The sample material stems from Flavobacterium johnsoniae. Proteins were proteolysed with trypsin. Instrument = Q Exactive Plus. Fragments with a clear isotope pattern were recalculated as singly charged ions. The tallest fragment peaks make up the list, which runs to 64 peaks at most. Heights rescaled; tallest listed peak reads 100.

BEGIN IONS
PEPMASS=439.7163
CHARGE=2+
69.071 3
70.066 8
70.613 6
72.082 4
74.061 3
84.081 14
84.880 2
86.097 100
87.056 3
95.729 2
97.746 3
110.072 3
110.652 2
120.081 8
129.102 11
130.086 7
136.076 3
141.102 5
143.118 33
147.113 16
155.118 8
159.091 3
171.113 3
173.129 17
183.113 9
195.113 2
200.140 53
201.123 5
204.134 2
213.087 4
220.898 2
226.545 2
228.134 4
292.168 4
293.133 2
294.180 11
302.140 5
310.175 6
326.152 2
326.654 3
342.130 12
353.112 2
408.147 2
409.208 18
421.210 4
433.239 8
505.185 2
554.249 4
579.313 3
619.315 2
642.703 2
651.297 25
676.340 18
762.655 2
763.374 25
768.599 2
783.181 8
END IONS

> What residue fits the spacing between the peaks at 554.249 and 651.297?
Gap of 97.048 observed, consistent with residue mass 97.053 for proline (P).

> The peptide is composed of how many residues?
It has 7 residues.

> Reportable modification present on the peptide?
No reportable modification.

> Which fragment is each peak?
147.11: y1 +K
310.18: y2 +Y
554.25: y4 +DE
651.30: y5 +P
326.15: y5++
228.13: b2 +NI
129.10: y1-H2O
130.09: y1-NH3
292.17: y2-H2O
421.21: y3-H2O
87.06: a1
200.14: a2
213.09: int PD
342.13: int PDE
70.07: imm. P
84.08: imm. K-NH3
86.10: imm. L/I
136.08: imm. Y

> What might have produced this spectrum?
NIPDEYK (very likely)

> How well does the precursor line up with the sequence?
The m/z calculates to 439.7164, so the error is -0.1 ppm.